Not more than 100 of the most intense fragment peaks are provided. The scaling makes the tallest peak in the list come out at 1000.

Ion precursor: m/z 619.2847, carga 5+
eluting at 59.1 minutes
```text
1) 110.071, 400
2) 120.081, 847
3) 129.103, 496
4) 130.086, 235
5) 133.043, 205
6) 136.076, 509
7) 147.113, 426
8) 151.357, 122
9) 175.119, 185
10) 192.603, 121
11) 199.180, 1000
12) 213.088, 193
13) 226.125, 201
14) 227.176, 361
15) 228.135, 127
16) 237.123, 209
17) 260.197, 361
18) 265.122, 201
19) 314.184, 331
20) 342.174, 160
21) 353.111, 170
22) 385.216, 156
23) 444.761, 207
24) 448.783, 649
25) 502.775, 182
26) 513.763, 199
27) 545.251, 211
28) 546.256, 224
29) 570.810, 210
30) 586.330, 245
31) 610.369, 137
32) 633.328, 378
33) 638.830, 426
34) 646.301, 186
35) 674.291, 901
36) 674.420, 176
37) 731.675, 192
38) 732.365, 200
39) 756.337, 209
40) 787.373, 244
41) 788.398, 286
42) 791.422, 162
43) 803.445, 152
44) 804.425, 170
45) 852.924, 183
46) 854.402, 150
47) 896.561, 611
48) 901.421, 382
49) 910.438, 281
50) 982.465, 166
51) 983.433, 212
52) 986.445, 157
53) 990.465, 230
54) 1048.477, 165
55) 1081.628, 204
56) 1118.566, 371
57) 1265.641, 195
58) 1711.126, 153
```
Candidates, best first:
1. REVC(cam)ELNPDC(cam)DELADHIGFQEAYRR, 0.99
Modified residues: carbamidomethylation on C4 and carbamidomethylation on C10; Molecular formula: C129H198N40O45S2; Precursor error: -0.2 ppm; Matched intensity: 36%; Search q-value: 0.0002; Protein match: Osteocalcin (BGLAP, P02818); Location: 71-95; Species: Homo sapiens; Precursor neutral mass: 3091.387 Da
Marked peaks:
  175.119 y1
  513.763 y8++
  638.830 y10++
  788.398 y13++
  852.924 y14++
  910.438 y15++
  990.465 y16++
  385.216 b3
  545.251 b4
  674.291 b5
  787.373 b6
  901.421 b7
  646.301 a5
  110.071 imm(H)
  120.081 imm(F)
  133.043 imm(C(cam))
  136.076 imm(Y)

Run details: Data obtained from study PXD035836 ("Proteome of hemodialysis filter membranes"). The biological source of the sample is Homo sapiens. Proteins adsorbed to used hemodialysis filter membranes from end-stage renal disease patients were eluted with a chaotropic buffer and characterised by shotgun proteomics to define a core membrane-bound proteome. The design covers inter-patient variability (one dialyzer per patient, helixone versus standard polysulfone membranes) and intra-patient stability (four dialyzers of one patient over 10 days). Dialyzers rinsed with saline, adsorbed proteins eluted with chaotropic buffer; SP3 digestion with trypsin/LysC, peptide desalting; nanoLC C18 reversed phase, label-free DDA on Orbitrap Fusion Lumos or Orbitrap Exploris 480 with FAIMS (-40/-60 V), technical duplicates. Sample conditions: material: hemodialysis membrane eluate; clinical group: end stage renal disease; treatment: hemodialysis; extract: chaotropic buffer elution; time: day 9; method: Orbitrap Exploris 480 with FAIMS. The proteins were cleaved with trypsin. Fragmentation was carried out by HCD.